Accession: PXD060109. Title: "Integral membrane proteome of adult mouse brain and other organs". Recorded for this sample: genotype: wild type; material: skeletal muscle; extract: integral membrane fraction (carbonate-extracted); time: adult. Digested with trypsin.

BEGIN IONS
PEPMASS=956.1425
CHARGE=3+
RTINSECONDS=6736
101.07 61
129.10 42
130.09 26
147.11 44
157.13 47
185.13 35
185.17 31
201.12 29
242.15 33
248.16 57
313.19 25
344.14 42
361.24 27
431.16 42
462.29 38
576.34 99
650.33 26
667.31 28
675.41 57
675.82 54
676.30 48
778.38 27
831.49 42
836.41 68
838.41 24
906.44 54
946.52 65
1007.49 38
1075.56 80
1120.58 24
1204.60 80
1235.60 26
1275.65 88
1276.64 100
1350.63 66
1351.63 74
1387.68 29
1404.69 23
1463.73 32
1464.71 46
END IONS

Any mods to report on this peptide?
Modified: yes (formylation on K19).

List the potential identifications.
ALQEAHQQTLDDLQAEEDK[+27.9949]VNTLTK
Estimated probability: 90%
Other candidates: -

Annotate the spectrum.
101.07 → imm Q
129.10 → y1-H2O
130.09 → y1-NH3
147.11 → y1
157.13 → a2
185.13 → b2
242.15 → internal LQ
248.16 → y2
313.19 → b3
344.14 → internal LDD
361.24 → y3
462.29 → y4
576.34 → y5
650.33 → b6
667.31 → b12-NH3^2
675.41 → y6
675.82 → b12^2
778.38 → b7
831.49 → y7
906.44 → b8
946.52 → y8
1007.49 → b9
1075.56 → y9
1120.58 → b10
1204.60 → y10
1235.60 → b11
1275.65 → y11
1276.64 → y11 M+1
1350.63 → b12
1351.63 → b12 M+1

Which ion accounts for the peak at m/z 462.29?
The peak at m/z 462.29 belongs to y4, i.e. the last 4 residues (TLTK), charge 1+.

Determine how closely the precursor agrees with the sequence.
The mass error is +2.3 ppm, as the calculated m/z is 956.1403.

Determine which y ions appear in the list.
y1, y2, y3, y4, y5, y6, y7, y8, y9, y10 and y11.

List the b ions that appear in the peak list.
b2, b3, b6, b7, b8, b9, b10, b11 and b12.